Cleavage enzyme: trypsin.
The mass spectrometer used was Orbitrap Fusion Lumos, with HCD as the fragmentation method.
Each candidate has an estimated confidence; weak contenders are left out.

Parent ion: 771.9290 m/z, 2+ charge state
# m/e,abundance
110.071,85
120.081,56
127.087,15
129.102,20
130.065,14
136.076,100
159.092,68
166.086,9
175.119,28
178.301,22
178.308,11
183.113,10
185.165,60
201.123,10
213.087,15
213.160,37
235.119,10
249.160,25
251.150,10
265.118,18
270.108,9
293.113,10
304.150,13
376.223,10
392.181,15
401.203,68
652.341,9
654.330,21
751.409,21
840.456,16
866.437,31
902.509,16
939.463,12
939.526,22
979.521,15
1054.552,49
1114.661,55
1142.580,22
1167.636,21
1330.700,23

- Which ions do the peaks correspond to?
  136.076 -> imm(Y); 185.165 -> a2; 213.160 -> b2; 270.108 -> int. PN(deam)G; 304.150 -> y3; 376.223 -> b3; 392.181 -> int. YID; 401.203 -> y4; 840.456 -> y8; 939.526 -> y9; 1054.552 -> y10; 1167.636 -> y11; 1330.700 -> y12

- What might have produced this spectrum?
  LVYIDVSRPVPN(deam)GL, fairly confident

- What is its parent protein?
  Cartilage oligomeric matrix protein (O3P69_018961, A0AAW0SIJ1), residues 896 to 909.

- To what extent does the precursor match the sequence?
  -1.2 ppm, based on a calculated m/z of 771.9299.

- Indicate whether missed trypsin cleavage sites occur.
  Missed sites: 0.

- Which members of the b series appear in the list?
  b2 and b3.